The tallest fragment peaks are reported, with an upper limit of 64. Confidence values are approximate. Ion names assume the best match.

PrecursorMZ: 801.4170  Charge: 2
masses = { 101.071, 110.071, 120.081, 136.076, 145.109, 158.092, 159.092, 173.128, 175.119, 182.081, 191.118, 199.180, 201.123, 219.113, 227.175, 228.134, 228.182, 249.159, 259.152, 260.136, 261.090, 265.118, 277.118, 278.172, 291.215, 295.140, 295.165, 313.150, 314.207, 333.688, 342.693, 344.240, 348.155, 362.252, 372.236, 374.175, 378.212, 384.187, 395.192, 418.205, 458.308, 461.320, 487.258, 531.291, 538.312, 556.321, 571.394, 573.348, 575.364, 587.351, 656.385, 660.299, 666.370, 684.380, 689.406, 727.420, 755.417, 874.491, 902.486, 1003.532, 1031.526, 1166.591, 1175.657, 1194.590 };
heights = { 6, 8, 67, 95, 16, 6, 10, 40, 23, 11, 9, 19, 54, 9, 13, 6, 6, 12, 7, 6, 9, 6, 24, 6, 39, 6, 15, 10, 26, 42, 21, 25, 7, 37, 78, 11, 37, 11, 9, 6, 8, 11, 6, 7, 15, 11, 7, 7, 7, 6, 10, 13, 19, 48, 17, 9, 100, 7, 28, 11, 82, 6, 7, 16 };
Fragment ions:
182.081: y1 +Y
295.165: y2 +L
259.152: b2 +(itraq4)-GG
372.236: b3 +L
556.321: b5 +PS
684.380: b6 +Q
755.417: b7 +A
902.486: b8 +F
1031.526: b9 +E
1194.590: b10 +Y
538.312: b5-H2O
666.370: b6-H2O
344.240: a3
656.385: a6
727.420: a7
874.491: a8
1003.532: a9
1166.591: a10
191.118: int(AF-CO)
199.180: int(IL-CO)
219.113: int(AF)
227.175: int(IL)
277.118: int(FE)
295.140: int(PSQ-H2O)
313.150: int(PSQ)
348.155: int(AFE)
384.187: int(PSQA)
660.299: int(PSQAFE)
101.071: immonium Q
120.081: immonium F
136.076: immonium Y
145.109: tag ion
Rank 1: (itraq4)-GGLPSQAFEYILY, probability 99%
Formula: C74[13C]3H112N15[15N]O21
Calculated mass: 1600.8259 Da
Precursor mass error: -4.0 ppm
Explained intensity: 61%
Cleavages seen: 10 of 12
From protein: Pro-cathepsin H (Ctsh, P49935)
Residues: 181-193
Protein's organism: Mus musculus
Termini: one end was not made by the enzyme
Order not fixed by the main ion series: G1-G2, P4-S5

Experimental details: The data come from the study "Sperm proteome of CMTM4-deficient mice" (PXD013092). Sample source (organism): Mus musculus. Sample conditions: material: sperm; itraq mix: Cmtm4 knockout and wild type. The protein sample was treated with trypsin for digestion. The data come from Q Exactive.